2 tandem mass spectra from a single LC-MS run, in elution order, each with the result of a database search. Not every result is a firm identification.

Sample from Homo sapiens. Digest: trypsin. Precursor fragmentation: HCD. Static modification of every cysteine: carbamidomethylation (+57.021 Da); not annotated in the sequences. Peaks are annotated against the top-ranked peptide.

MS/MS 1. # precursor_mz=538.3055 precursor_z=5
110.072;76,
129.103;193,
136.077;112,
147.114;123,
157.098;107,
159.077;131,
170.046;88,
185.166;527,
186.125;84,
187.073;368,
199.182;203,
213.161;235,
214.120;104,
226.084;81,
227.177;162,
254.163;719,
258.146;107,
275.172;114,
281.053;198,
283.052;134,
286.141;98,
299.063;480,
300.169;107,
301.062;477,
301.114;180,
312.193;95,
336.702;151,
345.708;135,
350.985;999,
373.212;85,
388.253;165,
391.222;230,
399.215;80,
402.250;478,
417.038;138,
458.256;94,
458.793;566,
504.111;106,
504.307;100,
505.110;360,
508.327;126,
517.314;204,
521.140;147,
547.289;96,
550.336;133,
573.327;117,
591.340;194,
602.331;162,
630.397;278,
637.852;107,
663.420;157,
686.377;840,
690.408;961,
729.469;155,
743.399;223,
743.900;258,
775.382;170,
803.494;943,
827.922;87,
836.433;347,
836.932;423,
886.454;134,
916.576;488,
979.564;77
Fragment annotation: [(373.212, "y9+++"), (458.256, "y12+++"), (743.900, "y13++"), (836.932, "y15++"), (254.163, "b2+"), (391.222, "b3+"), (504.307, "b4+"), (591.340, "b5+"), (690.408, "b6+"), (345.708, "b6++"), (803.494, "b7+"), (402.250, "b7++"), (916.576, "b8+"), (458.793, "b8++"), (508.327, "b9++"), (686.377, "b19+++"), (827.922, "y15-H2O++"), (573.327, "b5-H2O+"), (336.702, "b6-H2O++"), (129.103, "internal VG-CO"), (157.098, "internal VG"), (159.077, "internal AS"), (185.166, "internal VI-CO"), (187.073, "internal GE"), (199.182, "internal IL-CO"), (213.161, "internal VI"), (227.177, "internal IL"), (286.141, "internal VGE"), (301.114, "internal GEN"), (110.072, "immonium H"), (136.077, "immonium Y")]
What it could be:
* RPHLSVILVGENPASHSYVLNKTR (prob. 99%)

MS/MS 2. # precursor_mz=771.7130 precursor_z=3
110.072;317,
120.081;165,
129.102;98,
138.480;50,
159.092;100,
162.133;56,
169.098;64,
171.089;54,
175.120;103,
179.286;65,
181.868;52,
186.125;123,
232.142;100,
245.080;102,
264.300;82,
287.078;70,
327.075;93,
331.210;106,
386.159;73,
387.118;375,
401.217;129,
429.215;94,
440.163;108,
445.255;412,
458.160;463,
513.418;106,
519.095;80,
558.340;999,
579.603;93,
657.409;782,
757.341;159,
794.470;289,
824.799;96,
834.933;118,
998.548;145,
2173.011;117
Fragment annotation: [(175.120, "y1+"), (232.142, "y2+"), (331.210, "y3+"), (445.255, "y4+"), (558.340, "y5+"), (657.409, "y6+"), (794.470, "y7+"), (110.072, "immonium H"), (120.081, "immonium F")]
What it could be:
* ICN(+0.98)AVSPDKDVDGFHVINVGR (prob. 80%)
* ICNAVSPDKDVDGFHVINVGR at M+1 (prob. 10%)
The 1 Da shift has two readings: isotope or deamidation.